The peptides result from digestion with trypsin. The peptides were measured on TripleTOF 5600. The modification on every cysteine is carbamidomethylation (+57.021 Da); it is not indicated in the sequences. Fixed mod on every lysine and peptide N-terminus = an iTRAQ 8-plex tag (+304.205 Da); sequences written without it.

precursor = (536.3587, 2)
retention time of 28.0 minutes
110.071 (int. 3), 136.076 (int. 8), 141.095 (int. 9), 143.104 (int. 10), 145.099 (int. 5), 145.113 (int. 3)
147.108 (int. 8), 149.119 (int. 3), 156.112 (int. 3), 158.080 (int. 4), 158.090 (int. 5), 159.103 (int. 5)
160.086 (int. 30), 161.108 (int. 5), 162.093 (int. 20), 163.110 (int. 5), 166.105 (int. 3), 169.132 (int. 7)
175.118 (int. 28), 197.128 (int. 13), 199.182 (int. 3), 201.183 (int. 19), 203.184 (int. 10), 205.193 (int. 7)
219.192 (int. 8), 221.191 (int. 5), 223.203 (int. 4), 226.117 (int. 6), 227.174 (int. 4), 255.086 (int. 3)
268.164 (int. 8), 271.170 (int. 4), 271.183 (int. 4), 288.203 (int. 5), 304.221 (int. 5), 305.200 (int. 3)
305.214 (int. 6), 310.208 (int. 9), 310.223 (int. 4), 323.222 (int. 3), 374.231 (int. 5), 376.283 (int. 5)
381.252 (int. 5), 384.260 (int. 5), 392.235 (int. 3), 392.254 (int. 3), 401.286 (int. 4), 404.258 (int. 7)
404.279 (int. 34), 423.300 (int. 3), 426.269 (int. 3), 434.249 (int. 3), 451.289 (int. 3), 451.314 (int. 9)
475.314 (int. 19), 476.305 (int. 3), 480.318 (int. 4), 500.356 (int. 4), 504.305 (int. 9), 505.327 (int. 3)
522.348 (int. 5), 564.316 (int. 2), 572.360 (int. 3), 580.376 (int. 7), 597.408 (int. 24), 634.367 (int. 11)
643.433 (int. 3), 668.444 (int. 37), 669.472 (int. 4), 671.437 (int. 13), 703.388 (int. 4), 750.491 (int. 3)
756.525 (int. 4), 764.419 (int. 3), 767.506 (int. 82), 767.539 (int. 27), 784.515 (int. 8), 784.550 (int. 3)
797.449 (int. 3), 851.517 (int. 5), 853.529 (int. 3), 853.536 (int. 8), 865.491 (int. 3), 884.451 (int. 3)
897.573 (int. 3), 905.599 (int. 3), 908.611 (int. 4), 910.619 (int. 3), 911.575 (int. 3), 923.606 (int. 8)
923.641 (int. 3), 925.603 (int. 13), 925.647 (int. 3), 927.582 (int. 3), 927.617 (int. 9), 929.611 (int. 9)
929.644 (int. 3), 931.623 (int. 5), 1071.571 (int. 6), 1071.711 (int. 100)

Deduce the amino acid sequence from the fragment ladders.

Neutral mass 1070.703 Da (precursor m/z 536.3587, 2+).

y-ion series, C-terminus onward, starting at 19.018 (water plus a proton):
y1 175.118: +156.100 = R
y2 288.203: +113.085 = L/I
y3 401.286: +113.083 = L/I
y4 500.356: +99.070 = V
y5 597.408: +97.052 = P
y6 668.444: +71.036 = A
What is left from the last y ion to MH+: 403.27 = V with the terminal +304.21

b ladder, read from the N-terminal end, beginning with a proton (1.007):
b1 404.279: +403.272 = V with the terminal +304.21
b2 475.314: +71.035 = A
b3 572.360: +97.046 = P
b4 671.437: +99.077 = V
b5 784.515: +113.078 = L/I
Delta (MH+ - H2O - last b): 269.18 = a gap that may be L/I + R (this step gives no order)

The matched peptide is VAPVLIR, calculated mass 1070.712 Da. These steps cannot tell L from I.

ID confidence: 0.99
What each peak is: y1-NH3+ = 158.090, y1+ = 175.118, APV internal = 268.164, y2+ = 288.203, whole tag = 305.214, a1+ = 376.283, y3-NH3+ = 384.260, y3+ = 401.286, b1+ = 404.279, b2+ = 475.314, y4+ = 500.356, b3+ = 572.360, y5-NH3+ = 580.376, y5+ = 597.408, y6+ = 668.444, b4+ = 671.437, a5+ = 756.525, b5+ = 784.515, prec+ = 1071.711